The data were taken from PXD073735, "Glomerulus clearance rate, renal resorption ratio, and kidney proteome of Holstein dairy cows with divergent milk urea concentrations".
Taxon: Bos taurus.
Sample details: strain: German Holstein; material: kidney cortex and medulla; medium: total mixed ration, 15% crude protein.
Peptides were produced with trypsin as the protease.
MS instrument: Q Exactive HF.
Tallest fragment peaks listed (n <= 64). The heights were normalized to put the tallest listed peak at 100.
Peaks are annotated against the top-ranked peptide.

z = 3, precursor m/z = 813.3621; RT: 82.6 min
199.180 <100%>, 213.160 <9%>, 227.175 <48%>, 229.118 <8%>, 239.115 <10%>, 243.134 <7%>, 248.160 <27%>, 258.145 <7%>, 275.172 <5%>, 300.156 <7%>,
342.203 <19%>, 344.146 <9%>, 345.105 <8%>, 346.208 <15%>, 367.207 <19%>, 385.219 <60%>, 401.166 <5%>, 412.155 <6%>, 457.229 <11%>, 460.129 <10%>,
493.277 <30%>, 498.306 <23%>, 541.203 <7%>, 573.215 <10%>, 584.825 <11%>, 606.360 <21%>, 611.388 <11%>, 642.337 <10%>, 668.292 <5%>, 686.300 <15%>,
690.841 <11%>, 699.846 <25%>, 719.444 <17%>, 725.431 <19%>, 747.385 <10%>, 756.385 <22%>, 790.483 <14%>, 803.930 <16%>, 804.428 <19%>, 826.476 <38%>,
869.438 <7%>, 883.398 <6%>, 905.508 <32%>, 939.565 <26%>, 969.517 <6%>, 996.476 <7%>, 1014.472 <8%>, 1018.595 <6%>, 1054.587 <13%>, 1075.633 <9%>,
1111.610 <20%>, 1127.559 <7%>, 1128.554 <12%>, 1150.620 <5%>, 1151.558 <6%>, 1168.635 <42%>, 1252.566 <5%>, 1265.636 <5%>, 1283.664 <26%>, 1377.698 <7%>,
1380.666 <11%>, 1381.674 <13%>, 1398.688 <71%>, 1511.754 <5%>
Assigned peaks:
275.17	y2
346.21	y3
493.28	y4
606.36	y5
719.44	y6
790.48	y7
905.51	y8
1018.60	y9
412.16	b3
541.20	b4
258.15	y2-NH3
Assignment: FC(triox)LEGM(ox)EESGSEGLDALIFAQK [good]
Molecular formula: C103H160N24O40S2 | Monoisotopic mass: 2437.0665 Da | Precursor mass error: -0.8 ppm | Share of listed intensity explained: 15% | Bonds covered: 10 of 21 | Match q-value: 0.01 | Taxon: Bos taurus | Measured neutral mass: 2437.064 Da